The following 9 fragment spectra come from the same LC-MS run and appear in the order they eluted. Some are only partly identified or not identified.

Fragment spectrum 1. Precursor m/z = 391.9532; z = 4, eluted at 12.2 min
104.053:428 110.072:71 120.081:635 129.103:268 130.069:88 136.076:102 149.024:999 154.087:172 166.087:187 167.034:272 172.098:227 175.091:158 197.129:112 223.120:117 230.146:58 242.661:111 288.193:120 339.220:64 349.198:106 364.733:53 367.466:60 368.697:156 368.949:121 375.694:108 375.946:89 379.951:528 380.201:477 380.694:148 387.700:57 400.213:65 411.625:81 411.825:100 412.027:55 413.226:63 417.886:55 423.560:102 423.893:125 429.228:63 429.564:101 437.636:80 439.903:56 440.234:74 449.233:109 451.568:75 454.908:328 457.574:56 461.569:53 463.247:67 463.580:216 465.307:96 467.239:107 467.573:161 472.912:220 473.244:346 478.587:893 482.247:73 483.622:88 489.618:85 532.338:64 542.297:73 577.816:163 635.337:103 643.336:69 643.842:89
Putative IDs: unknown
Observed mass: 1563.784 Da

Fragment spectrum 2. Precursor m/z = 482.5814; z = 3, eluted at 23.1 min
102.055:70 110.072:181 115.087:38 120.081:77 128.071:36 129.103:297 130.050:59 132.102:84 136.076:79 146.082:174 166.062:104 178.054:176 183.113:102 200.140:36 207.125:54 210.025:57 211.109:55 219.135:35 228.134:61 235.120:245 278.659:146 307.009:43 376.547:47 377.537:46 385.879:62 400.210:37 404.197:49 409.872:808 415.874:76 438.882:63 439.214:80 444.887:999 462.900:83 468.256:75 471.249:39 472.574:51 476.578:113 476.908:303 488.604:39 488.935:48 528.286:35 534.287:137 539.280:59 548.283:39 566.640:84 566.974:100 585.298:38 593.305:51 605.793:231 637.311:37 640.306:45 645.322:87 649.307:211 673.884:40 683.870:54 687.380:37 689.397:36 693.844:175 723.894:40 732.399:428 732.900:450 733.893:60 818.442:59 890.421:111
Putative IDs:
1. RGWRPSSREDSL | favoured
Observed mass: 1444.722 Da
Interpreted peaks:
132.102 → y1
219.135 → y2
890.421 → y8
645.322 → y11++
400.210 → b3
278.659 → b4++
539.280 → b4-NH3
548.283 → b9-NH3++
605.793 → b10-NH3++
649.307 → b11-NH3++
476.578 → parent-H2O+++
476.908 → parent-NH3+++
102.055 → imm. E

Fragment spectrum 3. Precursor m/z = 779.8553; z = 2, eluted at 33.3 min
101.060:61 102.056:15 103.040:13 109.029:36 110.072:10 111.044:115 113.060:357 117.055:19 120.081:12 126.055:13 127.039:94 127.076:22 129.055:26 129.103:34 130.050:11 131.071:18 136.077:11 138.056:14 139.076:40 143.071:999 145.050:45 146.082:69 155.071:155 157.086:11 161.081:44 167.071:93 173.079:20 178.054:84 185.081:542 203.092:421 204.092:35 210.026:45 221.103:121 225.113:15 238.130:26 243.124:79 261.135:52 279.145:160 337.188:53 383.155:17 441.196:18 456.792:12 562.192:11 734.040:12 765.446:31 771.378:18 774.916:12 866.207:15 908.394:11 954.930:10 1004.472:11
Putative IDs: no peptide assigned
Observed mass: 1557.696 Da

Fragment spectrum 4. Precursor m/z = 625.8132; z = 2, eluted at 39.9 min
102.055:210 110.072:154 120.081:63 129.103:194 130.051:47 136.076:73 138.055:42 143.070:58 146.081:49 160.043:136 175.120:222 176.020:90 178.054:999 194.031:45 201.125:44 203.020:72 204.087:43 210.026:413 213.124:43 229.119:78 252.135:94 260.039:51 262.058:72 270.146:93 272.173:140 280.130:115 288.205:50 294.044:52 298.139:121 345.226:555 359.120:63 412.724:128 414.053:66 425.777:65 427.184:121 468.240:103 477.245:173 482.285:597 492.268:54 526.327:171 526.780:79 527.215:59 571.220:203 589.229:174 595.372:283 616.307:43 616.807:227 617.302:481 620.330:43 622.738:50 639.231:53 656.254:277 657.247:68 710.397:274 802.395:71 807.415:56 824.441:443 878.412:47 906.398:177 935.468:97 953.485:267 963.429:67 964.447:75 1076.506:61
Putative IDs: no peptide assigned
Observed mass: 1249.612 Da

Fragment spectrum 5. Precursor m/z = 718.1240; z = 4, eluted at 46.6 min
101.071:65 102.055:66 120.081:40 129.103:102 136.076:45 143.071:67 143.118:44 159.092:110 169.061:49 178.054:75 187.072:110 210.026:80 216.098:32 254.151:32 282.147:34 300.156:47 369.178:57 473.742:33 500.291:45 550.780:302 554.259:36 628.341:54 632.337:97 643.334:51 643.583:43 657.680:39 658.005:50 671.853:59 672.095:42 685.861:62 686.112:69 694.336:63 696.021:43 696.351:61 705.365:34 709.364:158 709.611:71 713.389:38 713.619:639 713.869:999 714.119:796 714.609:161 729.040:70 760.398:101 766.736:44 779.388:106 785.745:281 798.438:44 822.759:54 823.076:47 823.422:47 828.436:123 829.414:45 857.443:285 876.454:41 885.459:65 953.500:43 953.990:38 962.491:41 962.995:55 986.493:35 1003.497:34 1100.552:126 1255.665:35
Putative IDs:
1. QSVERASVSRNVVTHLC(cam)WVPREPY | uncertain
Observed mass: 2868.467 Da
Interpreted peaks:
760.398 → y6
473.742 → y7++
828.436 → y13++
885.459 → y14++
216.098 → b2
857.443 → b8
962.491 → b17++
876.454 → y14-H2O++
953.500 → b17-H2O++
953.990 → b17-NH3++
101.071 → a1
713.619 → parent-H2O++++
713.869 → parent-NH3++++
102.055 → imm. E
136.076 → imm. Y
159.092 → imm. W
714.119 → parent-NH3++++ isotope
962.995 → b17++ isotope

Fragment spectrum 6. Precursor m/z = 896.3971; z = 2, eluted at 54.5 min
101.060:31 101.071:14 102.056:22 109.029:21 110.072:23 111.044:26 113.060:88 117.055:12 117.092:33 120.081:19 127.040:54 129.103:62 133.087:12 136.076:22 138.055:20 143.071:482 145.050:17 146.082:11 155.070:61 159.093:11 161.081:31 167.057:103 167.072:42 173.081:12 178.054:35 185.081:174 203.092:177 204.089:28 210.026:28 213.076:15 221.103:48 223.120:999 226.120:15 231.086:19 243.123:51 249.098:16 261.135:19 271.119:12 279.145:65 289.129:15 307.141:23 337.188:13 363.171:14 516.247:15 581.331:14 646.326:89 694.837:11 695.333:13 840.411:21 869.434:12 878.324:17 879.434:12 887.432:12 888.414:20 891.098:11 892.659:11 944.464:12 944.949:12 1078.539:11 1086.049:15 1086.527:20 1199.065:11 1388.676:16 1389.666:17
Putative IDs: unassigned
Observed mass: 1790.780 Da

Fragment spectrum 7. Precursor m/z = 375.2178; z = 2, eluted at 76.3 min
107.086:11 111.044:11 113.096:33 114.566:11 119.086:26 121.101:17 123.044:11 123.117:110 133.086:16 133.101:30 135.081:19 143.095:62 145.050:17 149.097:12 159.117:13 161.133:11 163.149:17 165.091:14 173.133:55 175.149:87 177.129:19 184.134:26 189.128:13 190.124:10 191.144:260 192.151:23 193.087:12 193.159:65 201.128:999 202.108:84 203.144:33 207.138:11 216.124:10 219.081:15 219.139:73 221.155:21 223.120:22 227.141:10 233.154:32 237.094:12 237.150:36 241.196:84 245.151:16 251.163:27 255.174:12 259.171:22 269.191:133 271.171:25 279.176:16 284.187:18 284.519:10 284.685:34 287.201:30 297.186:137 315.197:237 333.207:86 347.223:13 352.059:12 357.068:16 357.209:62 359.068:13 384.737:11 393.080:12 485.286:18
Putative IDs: no reliable match
Observed mass: 748.421 Da

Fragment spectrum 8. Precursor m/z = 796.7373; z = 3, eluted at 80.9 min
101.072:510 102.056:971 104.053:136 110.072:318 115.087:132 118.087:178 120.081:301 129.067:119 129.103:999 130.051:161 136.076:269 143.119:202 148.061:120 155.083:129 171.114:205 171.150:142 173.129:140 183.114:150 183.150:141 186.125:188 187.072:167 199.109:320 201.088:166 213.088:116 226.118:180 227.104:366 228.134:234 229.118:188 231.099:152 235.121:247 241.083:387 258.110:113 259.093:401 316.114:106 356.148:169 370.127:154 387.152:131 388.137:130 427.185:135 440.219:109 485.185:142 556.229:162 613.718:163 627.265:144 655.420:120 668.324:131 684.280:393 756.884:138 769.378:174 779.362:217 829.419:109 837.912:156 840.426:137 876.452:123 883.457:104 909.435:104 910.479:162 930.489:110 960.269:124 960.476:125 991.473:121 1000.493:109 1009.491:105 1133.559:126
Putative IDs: unidentified
Observed mass: 2387.190 Da

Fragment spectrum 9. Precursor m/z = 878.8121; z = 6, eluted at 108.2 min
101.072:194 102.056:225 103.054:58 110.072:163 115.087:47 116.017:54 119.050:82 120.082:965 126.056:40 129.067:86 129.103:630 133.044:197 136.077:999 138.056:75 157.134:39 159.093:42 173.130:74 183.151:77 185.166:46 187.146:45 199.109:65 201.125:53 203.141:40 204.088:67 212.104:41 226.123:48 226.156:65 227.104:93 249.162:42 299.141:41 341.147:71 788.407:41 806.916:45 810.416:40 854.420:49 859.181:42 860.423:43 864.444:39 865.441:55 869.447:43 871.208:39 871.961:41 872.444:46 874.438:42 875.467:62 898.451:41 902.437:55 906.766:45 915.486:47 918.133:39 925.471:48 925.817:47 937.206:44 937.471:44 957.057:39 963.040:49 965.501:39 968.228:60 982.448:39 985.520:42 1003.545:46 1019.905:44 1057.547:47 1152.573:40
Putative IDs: no confident match
Observed mass: 5266.829 Da

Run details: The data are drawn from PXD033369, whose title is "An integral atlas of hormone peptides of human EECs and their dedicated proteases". The sample material stems from Homo sapiens. Recorded for this sample: genotype: wild type. A protease was not used on the sample before the peptides were measured. The experiment used Orbitrap Exploris 480 as its mass spectrometer.